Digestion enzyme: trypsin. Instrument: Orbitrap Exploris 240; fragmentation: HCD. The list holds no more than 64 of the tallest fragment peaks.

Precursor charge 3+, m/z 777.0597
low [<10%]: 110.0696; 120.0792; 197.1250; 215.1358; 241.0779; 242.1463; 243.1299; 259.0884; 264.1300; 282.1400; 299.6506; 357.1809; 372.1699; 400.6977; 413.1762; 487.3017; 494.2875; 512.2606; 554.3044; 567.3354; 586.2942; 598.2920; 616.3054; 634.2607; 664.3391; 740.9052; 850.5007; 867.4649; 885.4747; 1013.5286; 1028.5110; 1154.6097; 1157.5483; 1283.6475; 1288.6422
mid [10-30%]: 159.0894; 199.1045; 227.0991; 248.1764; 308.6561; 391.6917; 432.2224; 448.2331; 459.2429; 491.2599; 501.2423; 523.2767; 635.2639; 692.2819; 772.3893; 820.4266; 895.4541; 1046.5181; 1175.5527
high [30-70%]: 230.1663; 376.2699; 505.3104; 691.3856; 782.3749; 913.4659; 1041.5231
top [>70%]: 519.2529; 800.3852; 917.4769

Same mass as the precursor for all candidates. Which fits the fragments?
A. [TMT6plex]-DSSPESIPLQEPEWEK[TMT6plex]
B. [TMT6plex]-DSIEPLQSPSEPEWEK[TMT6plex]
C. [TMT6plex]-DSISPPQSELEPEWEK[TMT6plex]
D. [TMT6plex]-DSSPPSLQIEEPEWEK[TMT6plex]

Answer D: [TMT6plex]-DSSPPSLQIEEPEWEK[TMT6plex].

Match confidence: confident
Peak labels: y1 (376.2699) | y2 (505.3104) | y3 (691.3856) | y4 (820.4266) | y5 (917.4769) | y5 2+ (459.2429) | y6 (1046.5181) | y7 (1175.5527) | y8 (1288.6422) | b2 (432.2224) | b3 (519.2529) | b4 (616.3054) | b6 (800.3852) | b7 (913.4659) | b8 (1041.5231) | b9 (1154.6097) | b10 (1283.6475) | y2-H2O (487.3017) | y6-H2O (1028.5110) | y7-H2O (1157.5483) | b3-H2O (501.2423) | b4-H2O (598.2920) | b6-H2O (782.3749) | b7-H2O (895.4541) | a3 (491.2599) | a6 (772.3893) | a7 (885.4747) | a8 (1013.5286) | internal EP-CO (199.1045) | internal IE-CO (215.1358) | internal EP (227.0991) | internal EE-H2O (241.0779) | internal LQ (242.1463) | internal IE (243.1299) | internal EE (259.0884) | internal SPP-H2O (264.1300) | internal SPP (282.1400) | internal IEE (372.1699) | internal PEW (413.1762) | internal PPSLQ (523.2767) | imm(W) (159.0894) | whole tag (230.1663)